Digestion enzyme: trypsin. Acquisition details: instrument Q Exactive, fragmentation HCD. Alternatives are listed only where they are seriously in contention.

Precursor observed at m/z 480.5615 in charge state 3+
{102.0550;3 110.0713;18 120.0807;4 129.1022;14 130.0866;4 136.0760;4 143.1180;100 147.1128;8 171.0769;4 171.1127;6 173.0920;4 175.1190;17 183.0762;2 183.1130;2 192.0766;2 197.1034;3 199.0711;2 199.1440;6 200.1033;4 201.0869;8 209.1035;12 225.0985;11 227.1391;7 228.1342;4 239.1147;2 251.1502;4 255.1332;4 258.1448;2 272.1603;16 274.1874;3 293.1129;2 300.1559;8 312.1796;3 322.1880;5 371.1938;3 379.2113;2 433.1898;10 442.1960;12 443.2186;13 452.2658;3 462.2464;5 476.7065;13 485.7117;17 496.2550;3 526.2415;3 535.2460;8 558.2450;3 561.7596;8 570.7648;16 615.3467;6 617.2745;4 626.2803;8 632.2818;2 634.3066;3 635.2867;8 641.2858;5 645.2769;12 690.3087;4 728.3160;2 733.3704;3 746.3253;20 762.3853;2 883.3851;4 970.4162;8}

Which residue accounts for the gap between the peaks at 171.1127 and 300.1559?
The observed gap, 129.0432, agrees with the residue mass of glutamate (E), 129.0426.

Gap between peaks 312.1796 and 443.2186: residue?
Gap 131.0390: methionine (M), residue mass 131.0405.

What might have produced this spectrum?
(+57.02)-LEAVSHTSDMHR (prob. 90%)

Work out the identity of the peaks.
102.0550 is imm(E), 110.0713 is imm(H), 143.1180 is a1, 171.1127 is b1, 173.0920 is EA-28 internal, 175.1190 is y1, 183.0762 is EA-18 internal, 197.1034 is SH-28 internal, 201.0869 is EA internal, 225.0985 is SH internal, 239.1147 is HT internal, 258.1448 is AVS internal, 272.1603 is a2, 300.1559 is b2, 312.1796 is y2, 371.1938 is b3, 433.1898 is y7-18^2+, 442.1960 is y7^2+, 443.2186 is y3, 476.7065 is y8-18^2+, 485.7117 is y8^2+, 526.2415 is y9-18^2+, 535.2460 is y9^2+, 558.2450 is y4, 561.7596 is y10-18^2+, 570.7648 is y10^2+, 626.2803 is y11-18^2+, 635.2867 is y11^2+, 645.2769 is y5, 728.3160 is y6-18, 746.3253 is y6, 883.3851 is y7, 970.4162 is y8

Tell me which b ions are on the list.
b1, b2 and b3.

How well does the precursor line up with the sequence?
The deviation from the calculated m/z of 480.5614 is +0.2 ppm.